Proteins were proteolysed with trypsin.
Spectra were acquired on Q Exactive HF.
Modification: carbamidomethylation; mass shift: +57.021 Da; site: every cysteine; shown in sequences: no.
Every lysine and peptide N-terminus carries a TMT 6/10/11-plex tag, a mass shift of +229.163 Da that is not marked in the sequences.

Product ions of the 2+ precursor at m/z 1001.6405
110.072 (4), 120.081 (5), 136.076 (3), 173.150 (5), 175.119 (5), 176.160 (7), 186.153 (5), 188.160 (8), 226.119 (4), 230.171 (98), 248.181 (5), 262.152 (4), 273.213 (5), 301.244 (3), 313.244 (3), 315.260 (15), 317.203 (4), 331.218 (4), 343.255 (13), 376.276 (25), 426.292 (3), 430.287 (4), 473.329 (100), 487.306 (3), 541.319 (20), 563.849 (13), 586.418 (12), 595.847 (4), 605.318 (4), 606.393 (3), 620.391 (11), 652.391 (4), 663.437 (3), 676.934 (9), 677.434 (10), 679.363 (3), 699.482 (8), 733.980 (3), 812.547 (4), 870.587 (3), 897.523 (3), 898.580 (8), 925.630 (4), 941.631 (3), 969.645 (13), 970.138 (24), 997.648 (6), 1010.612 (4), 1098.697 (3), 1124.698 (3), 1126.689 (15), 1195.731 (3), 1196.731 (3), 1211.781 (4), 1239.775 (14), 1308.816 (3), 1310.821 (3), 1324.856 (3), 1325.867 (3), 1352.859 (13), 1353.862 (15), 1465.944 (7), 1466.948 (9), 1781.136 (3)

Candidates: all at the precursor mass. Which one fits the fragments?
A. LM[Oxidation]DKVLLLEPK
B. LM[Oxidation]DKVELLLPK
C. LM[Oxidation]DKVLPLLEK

B

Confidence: 99%
Identified fragments:
y1 376.276
y2 473.329
y3 586.418
y6 941.631
y8++ 699.482
b1 343.255
b3 605.318
b6++ 595.847
b7++ 652.391
b2-CH4SO 426.292
b3-CH4SO 541.319
b4-CH4SO 898.580
b5-CH4SO 997.648
b6-CH4SO 1126.689
b7-CH4SO 1239.775
b8-CH4SO 1352.859
b9-CH4SO 1465.944
a1 315.260
cleaved tag 230.171
b8-CH4SO isotope 1353.862
b9-CH4SO isotope 1466.948